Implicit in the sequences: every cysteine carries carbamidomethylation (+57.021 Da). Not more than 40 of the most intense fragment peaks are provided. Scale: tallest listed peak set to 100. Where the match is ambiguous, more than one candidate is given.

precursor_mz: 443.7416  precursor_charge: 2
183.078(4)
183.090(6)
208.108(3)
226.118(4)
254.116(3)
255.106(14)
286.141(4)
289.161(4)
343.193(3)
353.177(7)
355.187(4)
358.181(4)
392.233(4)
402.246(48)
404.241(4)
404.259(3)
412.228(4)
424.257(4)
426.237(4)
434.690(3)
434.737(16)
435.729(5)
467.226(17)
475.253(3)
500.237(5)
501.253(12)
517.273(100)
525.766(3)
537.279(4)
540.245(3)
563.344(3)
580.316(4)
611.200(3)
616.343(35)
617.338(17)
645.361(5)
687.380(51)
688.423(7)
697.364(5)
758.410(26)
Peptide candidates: {"QAAVDINR": "secure, 99%"}
Formula: C36H63N13O13; Calculated monoisotopic mass: 885.4668 Da; Precursor mass error: +2.0 ppm; Matched intensity: 70%; Bond coverage: 6 of 7; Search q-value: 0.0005; Protein: Beta-xylanase (Cthe_0912, A3DDW7); Residues: 484-491; Organism: Acetivibrio thermocellus; Neutral mass: 885.469 Da; Cleavage: one end was not made by the enzyme; Order not fixed by the main ion series: N7-R8
Ions assigned:
  517.273 y4
  687.380 y6
  402.246 y3
  616.343 y5
  758.410 y7
  467.226 b5-H2O
  434.737 p-H2O^2+
  353.177 b4-NH3
  183.078 b2-NH3
  580.316 b6-H2O
  289.161 y2
  286.141 internal AVD
  254.116 b3-NH3

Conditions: Biological source: Acetivibrio thermocellus DSM 2360. The sample: strain: DSM 2360; material: secretome; medium: MTC medium with cellobiose. Enzyme: trypsin. The mass spectrometer used for acquisition was timsTOF HT.